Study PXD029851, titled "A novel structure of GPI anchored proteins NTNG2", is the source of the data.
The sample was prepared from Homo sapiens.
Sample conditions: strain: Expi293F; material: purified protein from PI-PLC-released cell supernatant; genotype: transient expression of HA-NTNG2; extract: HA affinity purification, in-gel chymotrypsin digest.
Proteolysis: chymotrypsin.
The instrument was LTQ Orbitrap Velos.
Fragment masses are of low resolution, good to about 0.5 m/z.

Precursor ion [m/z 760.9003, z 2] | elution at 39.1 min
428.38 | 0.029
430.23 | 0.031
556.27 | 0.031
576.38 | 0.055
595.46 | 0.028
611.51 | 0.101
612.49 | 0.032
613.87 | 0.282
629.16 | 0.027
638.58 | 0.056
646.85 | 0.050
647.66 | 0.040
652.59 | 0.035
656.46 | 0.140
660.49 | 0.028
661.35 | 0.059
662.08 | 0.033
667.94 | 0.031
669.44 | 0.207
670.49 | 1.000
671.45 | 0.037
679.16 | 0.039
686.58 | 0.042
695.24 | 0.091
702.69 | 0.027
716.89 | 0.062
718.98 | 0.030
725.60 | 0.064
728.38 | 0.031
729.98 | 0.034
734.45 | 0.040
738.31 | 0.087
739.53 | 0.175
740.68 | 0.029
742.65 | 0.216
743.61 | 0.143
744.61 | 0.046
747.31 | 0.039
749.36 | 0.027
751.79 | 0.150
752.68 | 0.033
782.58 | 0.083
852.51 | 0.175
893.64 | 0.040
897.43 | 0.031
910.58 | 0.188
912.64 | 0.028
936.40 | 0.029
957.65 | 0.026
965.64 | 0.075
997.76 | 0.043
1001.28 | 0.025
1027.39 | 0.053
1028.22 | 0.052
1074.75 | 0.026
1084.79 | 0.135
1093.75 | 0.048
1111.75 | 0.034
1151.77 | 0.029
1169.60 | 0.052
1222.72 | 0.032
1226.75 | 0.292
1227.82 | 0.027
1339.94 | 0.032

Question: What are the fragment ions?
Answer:
611.51: y6+
739.53: y7+
852.51: y8+
965.64: y9+
1093.75: y10+
1222.72: y11+
428.38: b4+
669.44: b6+
782.58: b7+
910.58: b8+
997.76: b9+
1226.75: b12+
1339.94: b13+
893.64: b8-NH3+
1151.77: b11-H2O+
751.79: precursor-H2O++
612.49: y6+ isotope
740.68: y7+ isotope
1227.82: b12+ isotope

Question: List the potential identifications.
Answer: NALEQILQSTAGIY 0.99

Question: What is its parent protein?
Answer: Maleylacetoacetate isomerase (GSTZ1, O43708), residues 140 to 153.

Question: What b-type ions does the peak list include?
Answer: b4, b6, b7, b8, b9, b12 and b13.

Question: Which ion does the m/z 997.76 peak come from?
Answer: m/z 997.76 represents b9+, namely the first 9 residues (NALEQILQS), charge 1+.

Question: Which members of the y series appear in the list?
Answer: y6, y7, y8, y9, y10 and y11.